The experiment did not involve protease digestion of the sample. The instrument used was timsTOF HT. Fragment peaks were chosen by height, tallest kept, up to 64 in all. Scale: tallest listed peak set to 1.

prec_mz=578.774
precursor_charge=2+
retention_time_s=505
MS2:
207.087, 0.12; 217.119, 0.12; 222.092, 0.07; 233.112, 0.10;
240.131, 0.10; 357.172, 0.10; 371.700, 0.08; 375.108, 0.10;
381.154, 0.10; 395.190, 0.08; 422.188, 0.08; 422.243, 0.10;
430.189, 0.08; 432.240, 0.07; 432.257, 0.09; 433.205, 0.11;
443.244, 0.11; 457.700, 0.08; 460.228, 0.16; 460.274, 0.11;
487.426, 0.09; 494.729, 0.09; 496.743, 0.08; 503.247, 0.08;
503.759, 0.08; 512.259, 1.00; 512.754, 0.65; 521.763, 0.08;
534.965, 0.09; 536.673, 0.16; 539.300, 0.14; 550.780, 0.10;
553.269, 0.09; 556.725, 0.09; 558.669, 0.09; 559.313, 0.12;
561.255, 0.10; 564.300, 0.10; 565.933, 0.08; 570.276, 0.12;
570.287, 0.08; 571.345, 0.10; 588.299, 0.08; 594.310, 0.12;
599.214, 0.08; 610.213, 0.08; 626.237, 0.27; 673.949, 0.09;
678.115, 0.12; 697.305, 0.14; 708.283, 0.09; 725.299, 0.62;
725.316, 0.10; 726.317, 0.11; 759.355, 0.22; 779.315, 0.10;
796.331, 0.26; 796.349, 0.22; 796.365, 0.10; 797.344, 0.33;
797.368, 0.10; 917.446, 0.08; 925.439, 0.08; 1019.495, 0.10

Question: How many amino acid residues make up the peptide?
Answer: The peptide has 10 residues.

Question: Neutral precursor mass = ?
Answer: 1155.533 Da [(m/z − 1.00728) × 2].

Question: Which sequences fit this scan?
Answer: HNENMVAKVD
Conf.: secure, 99%

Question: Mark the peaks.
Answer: 233.112 y2 | 432.240 y4 | 1019.495 y9 | 381.154 b3 | 626.237 b5 | 725.299 b6 | 796.349 b7 | 512.259 b9²⁺ | 708.283 b6-NH3 | 779.315 b7-NH3 | 503.247 b9-H2O²⁺

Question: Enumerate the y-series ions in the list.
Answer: y2, y4 and y9.

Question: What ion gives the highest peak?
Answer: m/z 512.259 is due to b9²⁺, that is, the first 9 residues (HNENMVAKV), charge 2+.